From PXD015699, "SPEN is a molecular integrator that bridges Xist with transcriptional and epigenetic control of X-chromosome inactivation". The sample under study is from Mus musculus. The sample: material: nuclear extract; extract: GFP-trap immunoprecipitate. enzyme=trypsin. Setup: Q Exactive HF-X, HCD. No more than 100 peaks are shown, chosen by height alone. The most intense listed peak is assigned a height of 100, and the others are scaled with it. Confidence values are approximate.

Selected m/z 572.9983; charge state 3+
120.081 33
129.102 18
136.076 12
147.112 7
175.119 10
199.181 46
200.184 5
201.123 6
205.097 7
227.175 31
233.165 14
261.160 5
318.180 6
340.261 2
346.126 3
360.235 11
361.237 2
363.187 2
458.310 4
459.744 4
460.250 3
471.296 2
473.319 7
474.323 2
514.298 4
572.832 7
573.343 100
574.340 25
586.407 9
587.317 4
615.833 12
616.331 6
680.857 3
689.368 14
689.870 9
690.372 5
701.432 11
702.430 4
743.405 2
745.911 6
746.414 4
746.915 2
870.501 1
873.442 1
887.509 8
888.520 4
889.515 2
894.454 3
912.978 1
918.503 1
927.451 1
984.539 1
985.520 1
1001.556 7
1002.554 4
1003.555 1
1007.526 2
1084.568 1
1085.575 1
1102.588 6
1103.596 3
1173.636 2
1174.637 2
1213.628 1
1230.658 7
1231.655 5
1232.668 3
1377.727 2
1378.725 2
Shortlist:
1. LLIFGATNWDLIGRK (0.99)
Mods: none; Calculated mass: 1715.9723 Da; Precursor error: +0.5 ppm; Cleavages seen: 11 of 14; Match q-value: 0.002; Taxon: Mus musculus; Observed mass: 1715.973 Da; Peptide ends: one end was not made by the enzyme
Fragment assignments: 120.08: imm(F), 129.10: y1-H2O, 147.11: y1, 199.18: a2, 200.18: a2 iso1, 205.10: internal FG, 227.18: b2, 233.17: internal IF-CO, 261.16: internal IF, 318.18: internal IFG, 340.26: b3, 360.24: y3, 361.24: y3 iso1, 473.32: y4, 474.32: y4 iso1, 586.41: y5, 587.32: y10 2+, 615.83: y11 2+, 616.33: y11 2+ iso1, 680.86: y12-NH3 2+, 689.37: y12 2+, 689.87: y12 2+ iso1, 690.37: y12 2+ iso2, 701.43: y6, 702.43: y6 iso1, 745.91: y13 2+, 746.41: y13 2+ iso1, 746.92: y13 2+ iso2, 887.51: y7, 888.52: y7 iso1, 1001.56: y8, 1002.55: y8 iso1, 1003.56: y8 iso2, 1173.64: y10, 1174.64: y10 iso1, 1213.63: y11-NH3, 1230.66: y11, 1231.66: y11 iso1, 1232.67: y11 iso2, 1377.73: y12, 1378.73: y12 iso1